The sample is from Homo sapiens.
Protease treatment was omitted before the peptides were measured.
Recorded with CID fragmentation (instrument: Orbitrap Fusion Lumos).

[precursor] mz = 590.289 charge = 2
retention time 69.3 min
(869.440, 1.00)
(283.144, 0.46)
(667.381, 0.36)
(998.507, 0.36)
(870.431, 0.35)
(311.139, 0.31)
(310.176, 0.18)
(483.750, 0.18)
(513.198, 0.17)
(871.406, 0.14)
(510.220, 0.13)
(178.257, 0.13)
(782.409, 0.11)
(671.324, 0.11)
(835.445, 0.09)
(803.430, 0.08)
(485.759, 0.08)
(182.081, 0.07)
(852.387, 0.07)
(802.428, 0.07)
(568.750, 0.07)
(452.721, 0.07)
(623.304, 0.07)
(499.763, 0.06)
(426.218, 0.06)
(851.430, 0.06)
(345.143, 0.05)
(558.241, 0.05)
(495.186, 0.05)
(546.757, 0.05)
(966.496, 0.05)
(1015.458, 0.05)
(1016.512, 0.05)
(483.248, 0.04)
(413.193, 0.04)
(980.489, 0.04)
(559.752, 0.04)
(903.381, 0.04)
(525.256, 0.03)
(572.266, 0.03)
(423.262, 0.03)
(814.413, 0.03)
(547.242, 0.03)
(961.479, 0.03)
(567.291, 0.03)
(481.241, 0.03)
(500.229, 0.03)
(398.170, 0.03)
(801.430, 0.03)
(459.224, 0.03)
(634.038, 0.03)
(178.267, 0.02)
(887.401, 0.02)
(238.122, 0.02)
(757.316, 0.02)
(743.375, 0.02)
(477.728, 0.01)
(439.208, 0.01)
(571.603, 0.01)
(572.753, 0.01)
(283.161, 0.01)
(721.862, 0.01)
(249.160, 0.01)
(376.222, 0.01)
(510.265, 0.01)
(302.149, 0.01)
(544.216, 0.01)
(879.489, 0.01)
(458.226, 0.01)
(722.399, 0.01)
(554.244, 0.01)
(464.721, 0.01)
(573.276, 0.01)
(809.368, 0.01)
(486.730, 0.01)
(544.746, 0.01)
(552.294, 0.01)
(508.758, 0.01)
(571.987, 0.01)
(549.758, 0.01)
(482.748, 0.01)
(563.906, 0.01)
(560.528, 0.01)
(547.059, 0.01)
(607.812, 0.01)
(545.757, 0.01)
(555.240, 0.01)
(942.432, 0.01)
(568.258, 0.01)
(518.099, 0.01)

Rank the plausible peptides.
1. YFSDPFLKY (confident, 99%)

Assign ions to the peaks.
182.08 -> y1; 283.14 -> a2; 310.18 -> y2; 311.14 -> b2; 398.17 -> b3; 423.26 -> y3; 426.22 -> y7-H2O++; 495.19 -> b4-H2O; 508.76 -> y8++; 513.20 -> b4; 667.38 -> y5; 757.32 -> b6; 782.41 -> y6; 851.43 -> y7-H2O; 852.39 -> b7-H2O; 869.44 -> y7; 980.49 -> b8-H2O; 998.51 -> b8; 1016.51 -> y8

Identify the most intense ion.
The peak at m/z 869.440 is y7: the last 7 residues (SDPFLKY), charge 1+.

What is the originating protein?
Serum paraoxonase/arylesterase 2 (PON2, Q15165), residues 184 to 192.

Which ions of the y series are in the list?
y1, y2, y3, y5, y6, y7 and y8.

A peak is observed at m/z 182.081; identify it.
At m/z 182.081: y1, corresponding to the last residue (Y), charge 1+.